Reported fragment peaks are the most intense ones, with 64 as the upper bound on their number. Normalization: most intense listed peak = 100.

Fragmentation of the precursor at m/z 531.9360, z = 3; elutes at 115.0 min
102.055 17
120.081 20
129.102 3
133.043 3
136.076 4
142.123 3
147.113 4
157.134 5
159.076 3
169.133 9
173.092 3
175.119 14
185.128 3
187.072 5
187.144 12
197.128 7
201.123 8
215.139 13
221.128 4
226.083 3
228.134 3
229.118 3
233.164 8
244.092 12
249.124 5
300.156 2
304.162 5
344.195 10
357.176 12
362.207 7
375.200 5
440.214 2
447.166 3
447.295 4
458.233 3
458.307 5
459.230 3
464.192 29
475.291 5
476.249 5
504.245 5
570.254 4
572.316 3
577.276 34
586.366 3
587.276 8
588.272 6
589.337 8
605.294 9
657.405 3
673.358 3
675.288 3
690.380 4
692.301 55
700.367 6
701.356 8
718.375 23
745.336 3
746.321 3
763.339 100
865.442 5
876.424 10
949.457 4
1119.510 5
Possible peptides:
#1 ITFINEIADLC[Carbamidomethyl]ER (firm, 99%)
Modified residues: carbamidomethylation on C11
Chemical formula: C69H112N18O23S
Theoretical neutral mass: 1592.7868 Da
Mass error: -0.4 ppm
Precursor neutral mass: 1592.786 Da
Order not shown by the fragments: I1-T2
Assignments:
imm E: 102.055
imm F: 120.081
imm C(cam): 133.043
internal IA-CO: 157.134
internal AD-CO: 159.076
y1: 175.119
internal IA: 185.128
internal AD: 187.072
a2: 187.144
b2-H2O: 197.128
internal DL-CO: 201.123
b2: 215.139
internal TF-CO: 221.128
internal NE-H2O: 226.083
internal IN: 228.134
internal DL: 229.118
internal NE: 244.092
internal TF: 249.124
internal IAD: 300.156
y2: 304.162
b3-H2O: 344.195
internal INE: 357.176
b3: 362.207
internal FIN: 375.200
y3-NH3: 447.166
a4: 447.295
y3: 464.192
b4: 475.291
internal TFIN: 476.249
internal FINE: 504.245
y4: 577.276
b5: 589.337
a6: 690.380
y5: 692.301
b6-H2O: 700.367
b6-NH3: 701.356
b6: 718.375
y6-H2O: 745.336
y6: 763.339
y7: 876.424
y9: 1119.510

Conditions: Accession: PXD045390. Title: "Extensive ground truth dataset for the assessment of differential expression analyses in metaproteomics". The digesting enzyme was trypsin. Fragmentation was carried out by HCD, with Orbitrap Exploris 480 as the instrument.